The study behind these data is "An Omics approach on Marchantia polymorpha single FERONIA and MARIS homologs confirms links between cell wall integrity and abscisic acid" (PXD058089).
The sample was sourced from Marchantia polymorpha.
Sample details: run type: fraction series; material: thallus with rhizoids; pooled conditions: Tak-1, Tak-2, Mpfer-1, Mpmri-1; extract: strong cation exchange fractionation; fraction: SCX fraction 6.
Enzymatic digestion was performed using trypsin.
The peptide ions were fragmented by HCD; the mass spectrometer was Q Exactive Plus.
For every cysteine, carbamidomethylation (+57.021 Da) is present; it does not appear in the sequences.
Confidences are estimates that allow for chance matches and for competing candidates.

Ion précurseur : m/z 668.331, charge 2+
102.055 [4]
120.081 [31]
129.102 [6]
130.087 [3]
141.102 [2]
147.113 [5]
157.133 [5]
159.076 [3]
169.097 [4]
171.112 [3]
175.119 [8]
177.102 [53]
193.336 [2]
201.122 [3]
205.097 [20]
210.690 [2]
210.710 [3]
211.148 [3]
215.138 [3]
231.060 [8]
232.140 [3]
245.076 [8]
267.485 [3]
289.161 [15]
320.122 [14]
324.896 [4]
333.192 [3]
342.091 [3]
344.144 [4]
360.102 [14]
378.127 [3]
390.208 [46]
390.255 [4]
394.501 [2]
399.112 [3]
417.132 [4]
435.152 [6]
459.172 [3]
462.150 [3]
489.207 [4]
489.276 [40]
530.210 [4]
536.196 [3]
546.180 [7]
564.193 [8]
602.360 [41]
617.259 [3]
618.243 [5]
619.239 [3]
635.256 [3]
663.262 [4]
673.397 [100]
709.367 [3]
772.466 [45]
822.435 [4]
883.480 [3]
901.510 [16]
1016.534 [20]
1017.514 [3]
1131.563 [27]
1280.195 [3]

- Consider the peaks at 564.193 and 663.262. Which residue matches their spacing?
  The peaks are 99.069 apart, matching valine (V) with residue mass 99.068.

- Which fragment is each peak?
  175.119,y1 +R
232.140,y2 +G
289.161,y3 +G
390.208,y4 +T
489.276,y5 +V
602.360,y6 +L
673.397,y7 +A
772.466,y8 +V
901.510,y9 +E
1016.534,y10 +D
1131.563,y11 +D
205.097,b2 +GF
320.122,b3 +D
435.152,b4 +D
564.193,b5 +E
663.262,b6 +V
546.180,b5-H2O
177.102,a2
536.196,a5
159.076,int(TG)
171.112,int(VA)
201.122,int(VT)
231.060,int(DD)
245.076,int(DE)
342.091,int(DDE-H2O)
344.144,int(DEV)
360.102,int(DDE)
378.127,int(FDD)
459.172,int(DDEV)
102.055,imm. E
120.081,imm. F

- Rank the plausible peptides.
  GFDDEVALVTGGR
How sure: very high, 99%

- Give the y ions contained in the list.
  y1, y2, y3, y4, y5, y6, y7, y8, y9, y10 and y11.

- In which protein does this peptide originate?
  Reticulon-like protein (AXG93_2727s1290, A0A176VCV6), residues 2 to 14.

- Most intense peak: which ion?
  That peak, m/z 673.397, is y7: the last 7 residues (ALVTGGR), charge 1+.